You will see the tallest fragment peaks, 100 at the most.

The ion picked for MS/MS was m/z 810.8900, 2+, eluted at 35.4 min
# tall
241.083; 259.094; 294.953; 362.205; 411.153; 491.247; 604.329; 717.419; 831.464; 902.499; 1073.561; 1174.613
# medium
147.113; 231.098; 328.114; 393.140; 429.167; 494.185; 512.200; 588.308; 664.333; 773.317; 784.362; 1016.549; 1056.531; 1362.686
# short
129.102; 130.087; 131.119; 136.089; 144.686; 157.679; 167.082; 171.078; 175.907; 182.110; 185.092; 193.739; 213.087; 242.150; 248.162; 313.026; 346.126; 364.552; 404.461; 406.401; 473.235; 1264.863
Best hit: EESTTGNANLLEKTGG (prob. 0.99)
Mods: none; Elemental formula: C65H109N19O29; Mass error: +1.0 ppm; Cleavages seen: 11 of 15; Source protein: Nucleolar protein 8 (NOL8, Q76FK4); Neutral mass: 1619.765 Da
Ions assigned: a2 (231.098); b2-H2O (241.083); b2 (259.094); b3-H2O (328.114); b3 (346.126); y4 (362.205); b4-H2O (429.167); y5-H2O (473.235); y5 (491.247); y6 (604.329); y7 (717.419); y8 (831.464); y9 (902.499); y10 (1016.549); y11-NH3 (1056.531); y11 (1073.561); y12 (1174.613); y14 (1362.686)

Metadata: Sample from Homo sapiens. Fragmentation was done with HCD.